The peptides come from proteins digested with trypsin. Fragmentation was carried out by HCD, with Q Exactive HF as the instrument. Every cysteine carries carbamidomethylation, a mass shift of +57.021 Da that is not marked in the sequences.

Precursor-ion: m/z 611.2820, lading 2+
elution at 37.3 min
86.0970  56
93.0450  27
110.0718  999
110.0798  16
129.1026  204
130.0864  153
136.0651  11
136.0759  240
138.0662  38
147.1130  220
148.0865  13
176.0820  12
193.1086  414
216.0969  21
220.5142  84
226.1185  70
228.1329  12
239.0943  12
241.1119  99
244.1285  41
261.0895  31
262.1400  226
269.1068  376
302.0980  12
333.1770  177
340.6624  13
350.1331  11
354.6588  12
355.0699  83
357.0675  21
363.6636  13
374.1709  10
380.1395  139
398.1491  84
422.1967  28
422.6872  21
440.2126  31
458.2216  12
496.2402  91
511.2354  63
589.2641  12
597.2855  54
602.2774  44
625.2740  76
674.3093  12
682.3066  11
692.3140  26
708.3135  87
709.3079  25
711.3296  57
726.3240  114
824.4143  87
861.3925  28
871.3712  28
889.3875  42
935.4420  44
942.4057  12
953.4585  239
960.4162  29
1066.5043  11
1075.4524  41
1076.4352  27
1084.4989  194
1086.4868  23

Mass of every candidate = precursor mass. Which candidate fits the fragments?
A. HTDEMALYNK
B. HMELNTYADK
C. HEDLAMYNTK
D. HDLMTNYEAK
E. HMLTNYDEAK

HMELNTYADK, labeled B. The matched b and y ions number 3 for A, 18 for B, 3 for C, 3 for D and 7 for E.

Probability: 0.99
Fragment matches: {"86.10": "imm. L/I", "110.07": "imm. H", "129.10": "y1-18", "130.09": "y1-17", "136.08": "imm. Y", "147.11": "y1", "216.10": "internal NT", "228.13": "internal LN", "241.11": "a2", "244.13": "y2-18", "261.09": "internal ME", "262.14": "y2", "269.11": "b2", "333.18": "y3", "350.13": "internal YAD", "354.66": "b6-18^2+", "363.66": "b6^2+", "380.14": "b3-18", "398.15": "b3", "458.22": "internal ELNT", "496.24": "y4", "511.24": "b4", "597.29": "y5", "602.28": "parent-18^2+", "625.27": "b5", "708.31": "b6-18", "711.33": "y6", "726.32": "b6", "824.41": "y7", "861.39": "a7", "871.37": "b7-18", "889.39": "b7", "935.44": "y8-18", "942.41": "b8-18", "953.46": "y8", "960.42": "b8", "1075.45": "b9", "1084.50": "y9"}